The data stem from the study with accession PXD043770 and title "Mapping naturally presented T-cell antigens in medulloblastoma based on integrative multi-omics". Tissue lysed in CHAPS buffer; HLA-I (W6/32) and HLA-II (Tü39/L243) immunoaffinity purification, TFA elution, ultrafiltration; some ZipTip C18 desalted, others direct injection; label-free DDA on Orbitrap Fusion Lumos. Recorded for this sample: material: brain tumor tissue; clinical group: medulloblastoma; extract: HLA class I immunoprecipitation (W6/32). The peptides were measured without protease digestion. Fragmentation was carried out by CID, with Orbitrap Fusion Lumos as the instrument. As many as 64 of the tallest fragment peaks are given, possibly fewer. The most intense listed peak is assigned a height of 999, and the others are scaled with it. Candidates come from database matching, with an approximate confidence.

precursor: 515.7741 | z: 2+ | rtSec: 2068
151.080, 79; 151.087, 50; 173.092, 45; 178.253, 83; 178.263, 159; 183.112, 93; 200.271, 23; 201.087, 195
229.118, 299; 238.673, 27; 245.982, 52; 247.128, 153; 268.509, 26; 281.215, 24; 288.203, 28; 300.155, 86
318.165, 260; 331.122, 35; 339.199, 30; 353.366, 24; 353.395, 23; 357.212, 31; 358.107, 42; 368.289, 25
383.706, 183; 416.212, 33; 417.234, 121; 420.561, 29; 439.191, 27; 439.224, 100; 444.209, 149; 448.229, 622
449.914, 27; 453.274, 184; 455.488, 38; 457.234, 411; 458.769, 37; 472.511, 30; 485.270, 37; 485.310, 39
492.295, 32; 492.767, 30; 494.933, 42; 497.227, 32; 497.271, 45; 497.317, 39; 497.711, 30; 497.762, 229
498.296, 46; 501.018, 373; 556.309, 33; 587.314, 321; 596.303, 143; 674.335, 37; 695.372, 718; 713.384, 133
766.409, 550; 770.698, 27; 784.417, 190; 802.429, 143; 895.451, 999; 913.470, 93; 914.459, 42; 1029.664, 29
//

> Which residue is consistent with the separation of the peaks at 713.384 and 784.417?
Subtraction gives 71.033, which matches the residue mass of alanine (A) (71.037).

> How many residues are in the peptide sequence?
9 residues long.

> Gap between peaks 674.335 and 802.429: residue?
The observed gap, 128.094, agrees with the residue mass of lysine (K), 128.095.

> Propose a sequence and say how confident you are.
EVKEQVAEV
Certainty: very strong

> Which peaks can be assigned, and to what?
247.128: y(2)
318.165: y(3)
417.234: y(4)
674.335: y(6)
802.429: y(7)
229.118: b(2)
357.212: b(3)
713.384: b(6)
784.417: b(7)
457.234: b(8)²⁺
300.155: y(3)-H2O
339.199: b(3)-H2O
596.303: b(5)-H2O
695.372: b(6)-H2O
766.409: b(7)-H2O
383.706: b(7)-H2O²⁺
895.451: b(8)-H2O
448.229: b(8)-H2O²⁺
173.092: int AE-CO
201.087: int AE
485.270: int VKEQ

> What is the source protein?
Apolipoprotein E (APOE, P02649), residues 249 to 257.

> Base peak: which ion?
The ion observed at m/z 895.451 is b(8)-H2O. It represents the first 8 residues (EVKEQVAE), charge 1+ after loss of water.